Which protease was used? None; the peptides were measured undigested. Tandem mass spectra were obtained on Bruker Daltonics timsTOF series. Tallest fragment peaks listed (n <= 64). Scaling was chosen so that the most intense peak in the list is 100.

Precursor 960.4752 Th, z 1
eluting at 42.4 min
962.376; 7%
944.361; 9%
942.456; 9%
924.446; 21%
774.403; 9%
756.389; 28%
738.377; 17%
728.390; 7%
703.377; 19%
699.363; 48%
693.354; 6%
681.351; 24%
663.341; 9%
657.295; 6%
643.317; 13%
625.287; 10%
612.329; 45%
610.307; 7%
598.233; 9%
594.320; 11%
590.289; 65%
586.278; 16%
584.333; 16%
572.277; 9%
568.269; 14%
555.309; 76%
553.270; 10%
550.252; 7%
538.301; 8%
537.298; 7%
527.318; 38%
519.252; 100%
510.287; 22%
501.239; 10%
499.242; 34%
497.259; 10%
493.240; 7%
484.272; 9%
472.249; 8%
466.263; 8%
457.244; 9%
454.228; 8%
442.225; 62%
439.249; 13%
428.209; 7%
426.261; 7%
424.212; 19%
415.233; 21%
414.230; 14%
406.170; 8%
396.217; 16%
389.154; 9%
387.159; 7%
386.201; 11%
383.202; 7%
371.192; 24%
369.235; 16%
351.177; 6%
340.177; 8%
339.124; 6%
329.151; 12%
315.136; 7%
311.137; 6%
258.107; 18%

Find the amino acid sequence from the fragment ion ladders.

The neutral mass calculated from the precursor m/z 960.4752 and charge 1+ is 959.468 Da.

From the C-terminus, the y series, with water plus one proton (19.018) as its origin:
y ion 406.170: +387.152 = an open gap
y ion 519.252: +113.082 = L/I
y ion 590.289: +71.037 = A
y ion 703.377: +113.088 = L/I
y ion 774.403: +71.026 = A
The whole peptide (MH+) lies 186.07 above the last y ion, matching perhaps W, or A + D, or E + G (order unknown)

b fragments, read from the N-terminus, starting with one proton (1.007):
b ion 258.107: +257.100 = perhaps A + W, or E + Q (order unknown)
b ion 371.192: +113.085 = L/I
b ion 442.225: +71.033 = A
b ion 555.309: +113.084 = L/I
b ion 612.329: +57.020 = G
b ion 699.363: +87.034 = S
b ion 756.389: +57.026 = G
Taking water and the last b ion from MH+ leaves 186.08 = W

What the steps support is [186.07]ALALGSGW; they leave the rest open. L is written for L/I.

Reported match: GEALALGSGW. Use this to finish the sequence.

GE accounts for the 186.07 gap (calc. 186.064).
The whole peptide comes to 959.471 Da, against 959.468 measured.

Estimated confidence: 99%
Matched peaks: 406.170 is y4 | 519.252 is y5 | 590.289 is y6 | 703.377 is y7 | 774.403 is y8 | 258.107 is b3 | 371.192 is b4 | 442.225 is b5 | 555.309 is b6 | 612.329 is b7 | 699.363 is b8 | 756.389 is b9 | 501.239 is y5-H2O | 572.277 is y6-H2O | 424.212 is b5-H2O | 537.298 is b6-H2O | 594.320 is b7-H2O | 681.351 is b8-H2O | 738.377 is b9-H2O | 414.230 is a5 | 527.318 is a6 | 584.333 is a7 | 728.390 is a9 | 942.456 is precursor-H2O